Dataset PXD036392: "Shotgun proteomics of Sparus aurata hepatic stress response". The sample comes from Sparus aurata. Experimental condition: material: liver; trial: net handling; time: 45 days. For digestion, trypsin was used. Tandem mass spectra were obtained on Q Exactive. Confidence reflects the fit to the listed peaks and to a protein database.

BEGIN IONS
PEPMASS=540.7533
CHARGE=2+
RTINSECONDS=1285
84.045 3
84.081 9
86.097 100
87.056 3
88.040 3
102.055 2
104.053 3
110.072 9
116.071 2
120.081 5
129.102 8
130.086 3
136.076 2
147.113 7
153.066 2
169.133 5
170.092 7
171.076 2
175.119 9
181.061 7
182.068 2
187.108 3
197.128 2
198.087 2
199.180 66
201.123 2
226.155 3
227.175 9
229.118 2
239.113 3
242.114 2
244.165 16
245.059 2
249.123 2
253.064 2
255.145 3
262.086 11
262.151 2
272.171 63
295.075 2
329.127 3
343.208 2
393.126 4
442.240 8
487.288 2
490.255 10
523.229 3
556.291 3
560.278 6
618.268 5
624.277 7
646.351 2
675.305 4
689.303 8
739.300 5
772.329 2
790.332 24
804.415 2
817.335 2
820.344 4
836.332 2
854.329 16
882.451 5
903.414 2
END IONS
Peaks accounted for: [(175.119, "y1 +R"), (262.151, "y2 +S"), (523.229, "y4 +NM[Oxidation]"), (624.277, "y5 +T"), (739.300, "y6 +D"), (854.329, "y7 +D"), (227.175, "b2 +LI"), (560.278, "y5-CH4SO"), (675.305, "y6-CH4SO"), (790.332, "y7-CH4SO"), (903.414, "y8-CH4SO"), (199.180, "a2"), (201.123, "int(ID-CO)"), (229.118, "int(ID)"), (86.097, "imm. L/I"), (87.056, "imm. N"), (88.040, "imm. D"), (104.053, "imm. M")]
Peptide call: LIDDTNM[Oxidation]SR
Confidence: confident, 99%
Other possibilities: none
Formula: C42H73N13O18S
Monoisotopic mass: 1079.4917 Da
Precursor mass error: +0.3 ppm
Share of listed intensity explained: 51%
Bonds covered: 6 of 8
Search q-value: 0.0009
From protein: Keratin 18a, tandem duplicate 1 (LOC115585319, A0A671U6B7)
Residues: 189-197
Organism: Sparus aurata
Measured neutral mass: 1079.492 Da
Order taken from the database: N6-M7
Probably co-isolated: NM[Oxidation]MAAC[Carbamidomethyl]DPR, 2+, precursor 541.22. Ions: b2 262.086, y2 272.171, b3 393.126, y5 618.268, y6 689.303, y7 820.344